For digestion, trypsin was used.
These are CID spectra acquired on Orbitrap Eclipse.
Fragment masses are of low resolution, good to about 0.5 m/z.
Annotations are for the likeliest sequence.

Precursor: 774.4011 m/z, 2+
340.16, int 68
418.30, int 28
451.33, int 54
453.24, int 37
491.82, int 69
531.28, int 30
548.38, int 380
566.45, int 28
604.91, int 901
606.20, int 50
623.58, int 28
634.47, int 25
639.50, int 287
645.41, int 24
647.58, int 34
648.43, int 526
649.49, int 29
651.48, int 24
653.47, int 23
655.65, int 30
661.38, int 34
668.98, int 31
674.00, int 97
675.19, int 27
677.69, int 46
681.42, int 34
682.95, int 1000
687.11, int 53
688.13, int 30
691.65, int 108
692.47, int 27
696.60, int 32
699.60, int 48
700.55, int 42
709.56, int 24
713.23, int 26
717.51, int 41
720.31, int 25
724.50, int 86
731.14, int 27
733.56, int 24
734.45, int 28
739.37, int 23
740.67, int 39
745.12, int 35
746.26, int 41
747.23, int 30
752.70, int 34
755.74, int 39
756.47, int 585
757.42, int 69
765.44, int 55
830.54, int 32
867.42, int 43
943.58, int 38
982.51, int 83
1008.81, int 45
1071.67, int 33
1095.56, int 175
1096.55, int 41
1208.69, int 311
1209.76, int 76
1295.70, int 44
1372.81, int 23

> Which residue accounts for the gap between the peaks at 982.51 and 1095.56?
The gap is 113.05, which matches leucine or isoleucine (L/I), residue mass 113.08.

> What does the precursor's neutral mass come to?
The calculation (m/z − 1.00728) × 2 returns 1546.788 Da.

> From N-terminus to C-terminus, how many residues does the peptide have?
Number of residues: 11.

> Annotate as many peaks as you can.
340.16 is y3; 453.24 is y4; 566.45 is y5; 681.42 is y6; 720.31 is b4; 765.44 is precursor-18^2+; 867.42 is b5; 982.51 is b6; 1095.56 is b7; 1096.55 is b7 M+1; 1208.69 is b8; 1209.76 is b8 M+1; 1295.70 is b9

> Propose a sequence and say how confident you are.
[+304.2071]-TAENFDLLSSF
Reliability: 99%

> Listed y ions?
y3, y4, y5 and y6.

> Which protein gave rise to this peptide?
R3H and coiled-coil domain-containing protein 1 (R3HCC1, Q9Y3T6), residues 55 to 65.

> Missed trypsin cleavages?
None were missed.